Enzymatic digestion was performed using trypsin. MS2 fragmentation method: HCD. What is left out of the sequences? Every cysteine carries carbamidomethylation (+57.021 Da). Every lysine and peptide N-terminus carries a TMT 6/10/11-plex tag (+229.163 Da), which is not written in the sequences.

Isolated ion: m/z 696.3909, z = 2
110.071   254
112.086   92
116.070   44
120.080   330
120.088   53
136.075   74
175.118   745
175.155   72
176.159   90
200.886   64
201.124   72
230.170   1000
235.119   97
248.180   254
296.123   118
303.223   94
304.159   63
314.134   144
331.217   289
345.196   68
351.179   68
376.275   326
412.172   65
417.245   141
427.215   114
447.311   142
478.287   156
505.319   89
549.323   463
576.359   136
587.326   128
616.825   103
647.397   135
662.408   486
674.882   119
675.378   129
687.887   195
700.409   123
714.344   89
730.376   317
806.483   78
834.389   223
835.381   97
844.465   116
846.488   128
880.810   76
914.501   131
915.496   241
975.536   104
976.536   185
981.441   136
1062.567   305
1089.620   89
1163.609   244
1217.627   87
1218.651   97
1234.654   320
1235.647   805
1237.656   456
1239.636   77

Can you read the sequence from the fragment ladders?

Precursor: m/z 696.3909; charge: 2+; neutral mass: 1390.767 Da.

y series, reading in from the C-terminus, initial value water plus a proton (19.018):
y1 175.118: +156.100 = R
y2 304.159: +129.041 = E
y3 417.245: +113.086 = L/I
y? 730.376: +313.131 = an unassigned stretch
y? 914.501: +184.125 = a gap that could be A + L/I
What remains between the final y ion and the whole peptide (MH+)? 477.27 = a gap that could be F + T, after taking off the terminal +229.16

b series, read from the N-terminus, beginning at a proton (1.007):
b1 331.217: +330.210 = T with the terminal +229.16
b2 478.287: +147.070 = F
b3 549.323: +71.036 = A
b4 662.408: +113.085 = L/I
b6 846.488: +184.080 = a gap that could be P + S
b7 975.536: +129.048 = E
Beyond the last b ion, up to the whole peptide (MH+, less water): 398.23 = an unassigned stretch

These steps get as far as TFAL<gap 184.080>ELER, leaving the gaps open. Each L may be isoleucine.

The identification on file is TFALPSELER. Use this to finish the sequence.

- PS: calculated 184.085, observed 184.080
Whole peptide: calculated 1390.766 Da, measured 1390.767.

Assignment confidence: 0.99
Peak labels:
imm. R-NH3	112.086
imm. F	120.080
y1	175.118
whole tag	230.170
internal-PSE-H2O	296.123
a1	303.223
y2	304.159
internal-PSE	314.134
b1	331.217
y3	417.245
b2	478.287
b3	549.323
b4	662.408
parent-NH3++	687.887
y6	730.376
b6	846.488
y8	914.501
b7	975.536